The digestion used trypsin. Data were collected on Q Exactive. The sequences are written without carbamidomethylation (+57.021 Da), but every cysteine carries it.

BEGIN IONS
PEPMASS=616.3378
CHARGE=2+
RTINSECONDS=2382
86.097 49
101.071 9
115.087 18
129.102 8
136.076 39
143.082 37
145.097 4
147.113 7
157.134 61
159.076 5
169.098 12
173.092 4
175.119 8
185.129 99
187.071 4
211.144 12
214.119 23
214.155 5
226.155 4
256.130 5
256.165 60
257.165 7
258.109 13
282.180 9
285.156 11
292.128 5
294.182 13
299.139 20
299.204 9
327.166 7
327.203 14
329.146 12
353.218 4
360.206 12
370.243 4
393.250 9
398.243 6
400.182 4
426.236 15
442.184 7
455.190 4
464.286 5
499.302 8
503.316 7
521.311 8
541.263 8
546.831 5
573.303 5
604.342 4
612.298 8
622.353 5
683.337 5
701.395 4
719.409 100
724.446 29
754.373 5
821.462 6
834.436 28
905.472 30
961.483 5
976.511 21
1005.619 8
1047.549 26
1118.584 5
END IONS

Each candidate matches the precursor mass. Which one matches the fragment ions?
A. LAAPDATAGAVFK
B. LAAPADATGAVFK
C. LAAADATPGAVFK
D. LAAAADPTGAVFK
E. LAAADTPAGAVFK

The peptide is LAAAADPTGAVFK (D).

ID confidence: confident
Peak annotations: [(147.113, "y1"), (294.182, "y2"), (393.250, "y3"), (464.286, "y4"), (521.311, "y5"), (622.353, "y6"), (719.409, "y7"), (360.206, "y7(2+)"), (834.436, "y8"), (905.472, "y9"), (976.511, "y10"), (1047.549, "y11"), (1118.584, "y12"), (185.129, "b2"), (256.165, "b3"), (327.203, "b4"), (398.243, "b5"), (129.102, "y1-18"), (604.342, "y6-18"), (701.395, "y7-18"), (157.134, "a2"), (370.243, "a5"), (115.087, "internal AA-28"), (143.082, "internal AA"), (159.076, "internal TG"), (187.071, "internal AD"), (214.119, "internal AAA"), (256.130, "internal PTG"), (258.109, "internal AAD"), (285.156, "internal AAAA"), (327.166, "internal PTGA"), (329.146, "internal AAAD"), (426.236, "internal PTGAV"), (573.303, "internal PTGAVF"), (86.097, "imm(L/I)")]